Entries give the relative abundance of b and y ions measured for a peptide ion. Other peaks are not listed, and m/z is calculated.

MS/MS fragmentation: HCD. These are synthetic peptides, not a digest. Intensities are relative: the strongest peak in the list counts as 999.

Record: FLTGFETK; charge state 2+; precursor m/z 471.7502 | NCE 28
147.113 19 y(1)
248.160 100 y(2)
261.160 219 b(2)
341.674 20 y(6)^2+
362.207 20 b(3)
377.203 28 y(3)
398.216 11 y(7)^2+
524.271 35 y(4)
581.293 163 y(5)
682.341 999 y(6)
795.425 119 y(7)

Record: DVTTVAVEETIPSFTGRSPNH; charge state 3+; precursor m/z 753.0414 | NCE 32
156.077 999 y(1)
215.103 232 b(2)
417.198 49 b(4)
516.266 56 b(5)
550.268 399 y(10)^2+
587.304 74 b(6)
657.333 47 y(12)^2+
721.855 80 y(13)^2+
786.376 90 y(14)^2+
835.910 75 y(15)^2+
871.429 141 y(16)^2+
915.443 47 y(8)
920.963 59 y(17)^2+
1002.475 68 y(9)
1099.528 891 y(10)

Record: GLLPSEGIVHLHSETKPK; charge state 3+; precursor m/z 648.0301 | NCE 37
147.113 117 y(1)
171.113 386 b(2)
244.166 999 y(2)
284.197 87 b(3)
372.261 61 y(3)
413.725 66 y(7)^2+
470.267 13 y(8)^2+
473.308 90 y(4)
538.796 120 y(9)^2+
588.330 63 y(10)^2+
602.351 41 y(5)
673.383 154 y(12)^2+
689.383 181 y(6)
737.904 133 y(13)^2+
781.420 349 y(14)^2+
826.442 286 y(7)
829.947 308 y(15)^2+
886.489 21 y(16)^2+
939.526 152 y(8)
1076.585 202 y(9)
1175.653 107 y(10)
1345.759 27 y(12)
1561.833 10 y(14)

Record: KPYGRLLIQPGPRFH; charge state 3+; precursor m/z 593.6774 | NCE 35
156.077 115 y(1)
195.113 4 b(3)^2+
226.155 40 b(2)
278.653 7 y(4)^2+
301.674 4 b(5)^2+
303.145 26 y(2)
307.164 5 y(5)^2+
355.690 116 y(6)^2+
358.216 7 b(6)^2+
389.218 7 b(3)
414.758 41 b(7)^2+
459.246 5 y(3)
471.300 58 b(8)^2+
476.262 11 y(8)^2+
535.329 56 b(9)^2+
556.299 61 y(4)
602.341 4 b(5)
612.367 3 b(11)^2+
613.320 61 y(5)
660.893 7 b(12)^2+
667.396 5 y(11)^2+
695.907 59 y(12)^2+
710.373 488 y(6)
715.425 5 b(6)
738.944 11 b(13)^2+
777.439 223 y(13)^2+
812.478 11 b(14)^2+
825.965 999 y(14)^2+
828.509 28 b(7)
838.432 60 y(7)
951.516 25 y(8)
1064.600 16 y(9)
1069.652 18 b(9)
1177.684 12 y(10)